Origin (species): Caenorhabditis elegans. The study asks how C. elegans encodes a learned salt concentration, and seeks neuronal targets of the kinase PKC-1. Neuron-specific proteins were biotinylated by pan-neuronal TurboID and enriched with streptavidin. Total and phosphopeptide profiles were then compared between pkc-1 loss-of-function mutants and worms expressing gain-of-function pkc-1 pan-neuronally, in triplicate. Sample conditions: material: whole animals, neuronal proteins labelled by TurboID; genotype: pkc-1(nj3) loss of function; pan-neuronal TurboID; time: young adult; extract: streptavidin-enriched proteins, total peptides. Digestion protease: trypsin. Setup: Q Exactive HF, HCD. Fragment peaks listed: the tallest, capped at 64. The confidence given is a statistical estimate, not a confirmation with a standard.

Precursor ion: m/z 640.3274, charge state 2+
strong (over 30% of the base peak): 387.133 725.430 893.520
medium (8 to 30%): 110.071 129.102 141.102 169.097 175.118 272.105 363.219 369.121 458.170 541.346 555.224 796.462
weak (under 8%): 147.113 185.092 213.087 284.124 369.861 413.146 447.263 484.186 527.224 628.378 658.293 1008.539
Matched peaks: internal PA-CO = 141.102; internal PA = 169.097; y1 = 175.118; internal PS = 185.092; internal DP = 213.087; b2 = 272.105; internal DPA = 284.124; y7^2 = 363.219; b3-H2O = 369.121; b3 = 387.133; y9^2 = 447.263; b4 = 484.186; a5 = 527.224; y5 = 541.346; b5 = 555.224; y6 = 628.378; y7 = 725.430; y8 = 796.462; y9 = 893.520; y10 = 1008.539
Match: C(+39.99)KDPAPSPAVVR
Est. probability: 0.75